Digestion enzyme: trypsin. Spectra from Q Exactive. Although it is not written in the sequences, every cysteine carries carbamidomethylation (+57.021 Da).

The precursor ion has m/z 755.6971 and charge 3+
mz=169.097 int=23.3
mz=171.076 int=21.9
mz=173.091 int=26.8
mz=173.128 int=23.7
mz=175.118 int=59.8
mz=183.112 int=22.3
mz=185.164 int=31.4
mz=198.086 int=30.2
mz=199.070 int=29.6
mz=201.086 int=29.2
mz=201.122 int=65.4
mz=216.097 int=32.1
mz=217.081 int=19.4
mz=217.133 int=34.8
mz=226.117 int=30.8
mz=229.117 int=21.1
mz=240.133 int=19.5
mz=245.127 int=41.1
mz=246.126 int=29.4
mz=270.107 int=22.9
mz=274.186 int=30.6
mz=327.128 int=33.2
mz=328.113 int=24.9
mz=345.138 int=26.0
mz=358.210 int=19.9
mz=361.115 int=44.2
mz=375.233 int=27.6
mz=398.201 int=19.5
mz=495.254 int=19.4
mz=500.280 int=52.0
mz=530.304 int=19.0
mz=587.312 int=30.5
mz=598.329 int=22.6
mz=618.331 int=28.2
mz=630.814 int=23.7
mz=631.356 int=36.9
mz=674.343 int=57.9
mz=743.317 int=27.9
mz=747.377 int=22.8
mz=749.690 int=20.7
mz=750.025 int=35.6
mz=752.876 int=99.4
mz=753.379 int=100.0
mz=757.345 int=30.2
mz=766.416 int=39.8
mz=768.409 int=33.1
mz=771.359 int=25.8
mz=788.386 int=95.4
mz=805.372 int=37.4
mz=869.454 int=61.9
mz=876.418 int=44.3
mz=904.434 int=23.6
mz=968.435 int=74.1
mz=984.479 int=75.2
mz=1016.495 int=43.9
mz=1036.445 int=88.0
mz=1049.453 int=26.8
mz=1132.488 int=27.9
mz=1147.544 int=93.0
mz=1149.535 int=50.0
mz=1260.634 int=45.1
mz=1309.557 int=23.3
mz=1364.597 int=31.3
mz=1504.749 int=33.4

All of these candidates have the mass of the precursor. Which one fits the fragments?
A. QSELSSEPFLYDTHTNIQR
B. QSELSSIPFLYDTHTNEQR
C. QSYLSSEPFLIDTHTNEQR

QSELSSEPFLYDTHTNIQR, choice A. b and y ions matched in the spectrum: 14 for A, 4 for B and 2 for C.

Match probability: 99%
Ion assignments:
y12(2+) isotope: 753.379
y12(2+): 752.876
y9: 1147.544
y8: 984.479
y7: 869.454
y1: 175.118
y10: 1260.634
y17-H2O(2+): 1016.495
y5: 631.356
precursor-NH3(3+): 750.025
y12: 1504.749
b3-H2O: 327.128
y6: 768.409
b2: 216.097
b2-H2O: 198.086
b2-NH3: 199.070
b7-H2O: 743.317
b3: 345.138
b3-NH3: 328.113
y10(2+): 630.814
y15(2+): 904.434
precursor-H2O(3+): 749.690
int. PFL: 358.210
y4: 530.304